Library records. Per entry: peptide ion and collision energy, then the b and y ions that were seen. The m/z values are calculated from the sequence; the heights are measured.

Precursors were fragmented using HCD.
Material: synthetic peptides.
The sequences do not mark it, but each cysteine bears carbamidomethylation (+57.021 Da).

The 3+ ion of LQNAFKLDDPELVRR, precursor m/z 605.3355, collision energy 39
175.119 300 y1+
242.150 150 b2+
272.190 90 y4++
331.220 20 y2+
336.711 40 y5++
356.193 50 b3+
385.238 999 y6++
427.230 20 b4+
430.288 20 y3+
442.751 70 y7++
500.265 20 y8++
543.373 40 y4+
556.807 50 y9++
620.854 40 y10++
672.415 20 y5+
694.388 30 y11++
729.907 10 y12++
769.468 180 y6+
786.928 30 y13++
884.495 20 y7+

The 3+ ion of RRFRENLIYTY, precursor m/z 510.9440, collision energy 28
182.081 609 y1+
283.129 380 y2+
308.693 60 b4++
373.214 20 b5++
430.236 30 b6++
446.192 20 y3+
486.778 130 b7++
543.320 589 b8++
624.852 999 b9++
675.375 180 b10++

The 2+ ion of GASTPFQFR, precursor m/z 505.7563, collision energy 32
129.066 110 b2+
175.119 50 y1+
216.098 40 b3+
322.187 50 y2+
347.687 380 y5++
398.211 40 y6++
450.246 90 y3+
597.314 150 y4+
694.367 999 y5+
795.415 60 y6+
882.447 100 y7+

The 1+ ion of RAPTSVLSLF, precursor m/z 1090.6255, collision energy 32
166.086 406 y1+
228.146 549 b2+
426.246 209 b4+
513.278 285 b5+
612.346 263 b6+
725.430 274 b7+
812.462 483 b8+
863.487 274 y8+
925.547 999 b9+
934.524 154 y9+

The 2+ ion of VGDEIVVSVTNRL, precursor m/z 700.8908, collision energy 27
157.097 40 b2+
272.124 220 b3+
288.203 30 y2+
401.167 509 b4+
402.246 100 y3+
503.294 350 y4+
514.251 609 b5+
602.362 240 y5+
613.319 410 b6+
635.344 30 b12++
689.394 999 y6+
712.388 120 b7+
788.462 979 y7+
799.420 20 b8+
887.531 919 y8+
1000.615 180 y9+
1129.658 30 y10+
1244.684 20 y11+
1301.706 40 y12+

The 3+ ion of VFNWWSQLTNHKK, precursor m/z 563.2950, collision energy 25
147.113 20 y1+
247.144 180 b2+
275.208 10 y2+
361.187 60 b3+
478.270 50 y8++
526.310 20 y4+
547.266 10 b4+
571.309 170 y9++
627.357 30 y5+
664.349 220 y10++
721.370 999 y11++
740.441 30 y6+
794.905 420 y12++
955.532 60 y8+
1141.611 40 y9+

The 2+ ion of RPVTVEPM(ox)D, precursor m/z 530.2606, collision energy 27
134.045 30 y1+
254.161 10 b2+
281.080 90 y2+
341.698 50 b6++
353.230 40 b3+
378.133 779 y3+
390.224 170 b7++
454.277 30 b4+
463.742 90 b8++
507.176 20 y4+
553.346 140 b5+
682.388 999 b6+
779.441 20 b7+

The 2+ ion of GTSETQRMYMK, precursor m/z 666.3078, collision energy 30
147.113 999 y1+
159.076 260 b2+
278.153 769 y2+
380.683 40 b7++
441.217 200 y3+
446.203 50 b8++
476.199 30 b5+
479.236 130 y7++
527.735 70 b9++
543.757 120 y8++
572.257 140 y4+
587.273 519 y9++
637.797 200 y10++
728.358 200 y5+
760.358 300 b7+
856.417 230 y6+
891.399 370 b8+
957.464 559 y7+
1054.462 799 b9+
1086.507 190 y8+
1173.539 440 y9+
1185.503 579 b10+

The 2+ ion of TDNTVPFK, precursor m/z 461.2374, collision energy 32
147.113 130 y1+
217.082 220 b2+
294.181 120 y2+
331.125 60 b3+
391.234 999 y3+
432.173 30 b4+
490.302 90 y4+
591.350 60 y5+
705.393 180 y6+
820.420 90 y7+

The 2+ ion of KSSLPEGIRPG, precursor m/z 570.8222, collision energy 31
173.092 30 y2+
216.134 50 b2+
303.166 20 b3+
329.193 10 y3+
363.201 60 y7++
416.250 90 b4+
484.780 30 b9++
499.299 110 y5+
628.341 30 y6+
642.346 10 b6+
725.394 999 y7+
838.478 90 y8+
925.510 230 y9+
1012.542 370 y10+

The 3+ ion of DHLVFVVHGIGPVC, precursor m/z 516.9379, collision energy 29
179.048 999 y1+
253.093 290 b2+
278.117 20 y2+
366.177 210 b3+
465.246 90 b4+
474.259 30 b8++
502.769 190 b9++
559.311 40 b10++
587.822 330 b11++
612.314 30 b5+
636.348 40 b12++
685.883 60 b13++
711.382 30 b6+
810.451 20 b7+
1117.615 10 b10+
1174.637 20 b11+

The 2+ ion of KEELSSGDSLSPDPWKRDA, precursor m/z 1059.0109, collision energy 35
258.145 40 b2+
361.183 50 y3+
387.187 60 b3+
489.278 40 y4+
500.271 40 b4+
587.304 30 b5+
674.336 20 b6+
675.357 20 y5+
731.357 10 b7+
772.410 999 y6+
809.379 10 y15++
846.384 60 b8+
887.437 10 y7+
930.442 20 y17++
933.416 20 b9+
984.490 90 y8+
994.963 20 y18++
1014.487 30 b18++
1046.500 20 b10+
1071.522 80 y9+
1133.532 30 b11+
1271.638 60 y11+
1345.612 40 b13+
1443.686 10 y13+
1530.718 20 y14+